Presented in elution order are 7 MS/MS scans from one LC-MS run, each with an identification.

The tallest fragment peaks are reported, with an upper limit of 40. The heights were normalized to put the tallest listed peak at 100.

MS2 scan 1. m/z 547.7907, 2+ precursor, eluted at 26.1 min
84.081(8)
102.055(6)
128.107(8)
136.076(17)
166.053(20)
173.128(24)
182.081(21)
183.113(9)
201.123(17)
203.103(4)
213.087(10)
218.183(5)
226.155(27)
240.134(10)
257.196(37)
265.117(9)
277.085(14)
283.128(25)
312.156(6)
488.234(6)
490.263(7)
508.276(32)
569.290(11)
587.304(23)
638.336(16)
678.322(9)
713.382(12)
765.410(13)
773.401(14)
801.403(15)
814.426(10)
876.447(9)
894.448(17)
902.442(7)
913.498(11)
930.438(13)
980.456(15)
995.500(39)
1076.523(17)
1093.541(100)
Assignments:
995.50: y8
508.28: y4
226.16: int. PK
283.13: y2
173.13: a2
587.30: b5
182.08: y1
894.45: y7
136.08: immonium Y
201.12: b2
765.41: y6
569.29: b5-H2O
913.50: b8
183.11: b2-H2O
265.12: y2-H2O
876.45: y7-H2O
84.08: immonium K-NH3
490.26: y4-H2O
488.23: int. TEKE
312.16: b3-H2O
102.06: immonium E
Best hit: VTEKEPKTY
Probability: 0.99
Mass error: +1.2 ppm
Protein match: Zinc finger protein 280C (ZNF280C, Q8ND82)
Measured neutral mass: 1093.567 Da

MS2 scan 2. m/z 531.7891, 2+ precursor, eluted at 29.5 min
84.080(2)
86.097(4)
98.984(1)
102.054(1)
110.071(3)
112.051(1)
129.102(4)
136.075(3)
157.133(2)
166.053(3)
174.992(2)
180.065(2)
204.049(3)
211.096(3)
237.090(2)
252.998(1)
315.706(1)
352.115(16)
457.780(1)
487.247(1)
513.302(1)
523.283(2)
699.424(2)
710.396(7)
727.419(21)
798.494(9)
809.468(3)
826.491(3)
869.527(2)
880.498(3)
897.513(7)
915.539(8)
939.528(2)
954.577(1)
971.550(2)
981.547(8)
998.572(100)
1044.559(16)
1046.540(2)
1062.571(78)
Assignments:
1062.57: prec
727.42: b6
798.49: a7
710.40: b6-NH3
86.10: immonium L/I
826.49: b7
809.47: b7-NH3
166.05: y1
880.50: b8-NH3
699.42: a6
237.09: y2
102.05: y1-CH4SO
Best hit: RLVRSDVAM(ox)
Probability: 0.90
Mass error: -1.4 ppm
Protein match: Lon protease homolog 2, peroxisomal (LONP2, Q86WA8)
Measured neutral mass: 1061.564 Da

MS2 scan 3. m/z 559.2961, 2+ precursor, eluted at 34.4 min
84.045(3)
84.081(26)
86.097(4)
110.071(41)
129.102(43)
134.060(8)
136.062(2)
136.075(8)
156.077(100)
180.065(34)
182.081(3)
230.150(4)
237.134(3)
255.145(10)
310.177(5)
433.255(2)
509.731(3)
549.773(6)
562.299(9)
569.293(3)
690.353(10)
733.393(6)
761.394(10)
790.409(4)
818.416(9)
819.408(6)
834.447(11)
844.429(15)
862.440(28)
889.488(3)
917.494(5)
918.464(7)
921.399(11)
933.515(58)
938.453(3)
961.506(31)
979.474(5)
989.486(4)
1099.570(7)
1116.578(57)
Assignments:
84.08: immonium K-NH3
690.35: b7-NH3
136.08: immonium Y
918.46: y8
310.18: y2
790.41: b8-H2O
989.49: y9
182.08: y1
569.29: y5
Best hit: KASYVASTKY
Probability: 0.90
Mass error: -3.5 ppm
Measured neutral mass: 1116.578 Da

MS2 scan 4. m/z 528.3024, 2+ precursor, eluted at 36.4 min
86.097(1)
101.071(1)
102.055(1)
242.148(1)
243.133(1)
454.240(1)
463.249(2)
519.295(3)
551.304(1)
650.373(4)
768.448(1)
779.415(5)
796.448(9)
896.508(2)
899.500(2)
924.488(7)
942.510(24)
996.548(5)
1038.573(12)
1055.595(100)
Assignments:
1055.60: prec
796.45: b7
924.49: b8
779.42: b7-NH3
650.37: b6-NH3
519.30: prec-H2O++
896.51: a8
899.50: y8
101.07: immonium Q
86.10: immonium L/I
768.45: a7
243.13: y2-NH3
102.06: immonium E
454.24: b8-NH3++
242.15: y2-H2O
551.30: b5-NH3
Best hit: RPRSAVEQL
Probability: 0.90
Mass error: +1.8 ppm
Protein match: Pleckstrin homology domain-containing family A member 5 (PLEKHA5, Q9HAU0)
Measured neutral mass: 1054.590 Da

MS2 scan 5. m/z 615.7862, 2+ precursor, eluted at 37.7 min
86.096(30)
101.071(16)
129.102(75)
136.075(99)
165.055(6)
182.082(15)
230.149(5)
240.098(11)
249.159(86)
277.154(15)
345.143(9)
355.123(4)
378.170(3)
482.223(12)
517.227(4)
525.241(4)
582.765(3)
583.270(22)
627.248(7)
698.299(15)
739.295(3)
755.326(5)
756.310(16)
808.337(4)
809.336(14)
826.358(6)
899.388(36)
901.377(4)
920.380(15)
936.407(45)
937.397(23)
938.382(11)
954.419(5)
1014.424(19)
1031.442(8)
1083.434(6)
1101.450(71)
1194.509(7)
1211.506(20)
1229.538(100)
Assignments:
136.08: immonium Y
249.16: a2
936.41: y8-H2O
86.10: immonium L/I
937.40: y8-NH3
583.27: y5
101.07: immonium Q
182.08: y1
698.30: y6
277.15: b2
809.34: y7-NH3
482.22: y4
345.14: int. QDT
826.36: y7
954.42: y8
230.15: int. TK
525.24: b9++
808.34: y7-H2O
Best hit: YIQQDTKGDY
Probability: 0.99
Mass error: +1.1 ppm
Measured neutral mass: 1229.558 Da

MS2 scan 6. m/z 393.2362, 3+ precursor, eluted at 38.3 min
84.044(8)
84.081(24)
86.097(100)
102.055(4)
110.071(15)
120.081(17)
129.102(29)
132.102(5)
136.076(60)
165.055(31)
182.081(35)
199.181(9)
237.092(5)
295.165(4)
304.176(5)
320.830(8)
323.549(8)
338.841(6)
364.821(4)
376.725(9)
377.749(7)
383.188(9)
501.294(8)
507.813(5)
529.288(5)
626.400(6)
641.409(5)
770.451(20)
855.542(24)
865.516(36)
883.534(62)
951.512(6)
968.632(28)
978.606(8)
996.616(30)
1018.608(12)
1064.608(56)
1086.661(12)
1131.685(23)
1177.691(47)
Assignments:
86.10: immonium L/I
883.53: b7
136.08: immonium Y
1064.61: y8
1177.69: prec
865.52: b7-H2O
182.08: y1
996.62: b8
855.54: a7
84.08: immonium K-NH3
199.18: a2
978.61: b8-H2O
84.04: immonium E-H2O
377.75: b6++
626.40: b5
102.06: immonium E
295.17: y2
Best hit: LLRKDKELY
Probability: 0.99
Mass error: +0.1 ppm
Protein match: RNA polymerase II subunit A C-terminal domain phosphatase SSU72 (SSU72, Q9NP77)
Measured neutral mass: 1176.687 Da

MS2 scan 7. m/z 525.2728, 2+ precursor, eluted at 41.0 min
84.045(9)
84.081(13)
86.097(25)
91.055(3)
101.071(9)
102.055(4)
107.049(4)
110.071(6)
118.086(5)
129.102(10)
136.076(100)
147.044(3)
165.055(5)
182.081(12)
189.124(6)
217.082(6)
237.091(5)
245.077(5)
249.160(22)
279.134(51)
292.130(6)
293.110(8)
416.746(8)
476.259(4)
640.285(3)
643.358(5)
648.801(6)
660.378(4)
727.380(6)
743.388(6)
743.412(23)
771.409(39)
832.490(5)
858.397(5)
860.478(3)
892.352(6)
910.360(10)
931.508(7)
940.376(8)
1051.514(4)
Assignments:
136.08: immonium Y
279.13: y2
771.41: b7
86.10: immonium L/I
743.41: a7
182.08: y1
84.05: immonium Q-NH3
101.07: immonium Q
643.36: b6
Best hit: SQRLGTQPY
Probability: 0.90
Mass error: +0.8 ppm
Protein match: Metaxin-2 (MTX2, O75431)
Measured neutral mass: 1048.531 Da

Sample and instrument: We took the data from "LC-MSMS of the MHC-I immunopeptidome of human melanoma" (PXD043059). The specimen is from Homo sapiens. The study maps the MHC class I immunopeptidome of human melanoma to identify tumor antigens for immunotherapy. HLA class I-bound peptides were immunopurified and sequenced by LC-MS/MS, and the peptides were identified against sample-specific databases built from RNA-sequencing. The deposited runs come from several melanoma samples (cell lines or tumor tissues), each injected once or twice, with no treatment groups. Experimental condition: extract: MHC class I immunoprecipitated peptides. Protease digestion: not performed. The experiment used orbitrap as its mass spectrometer.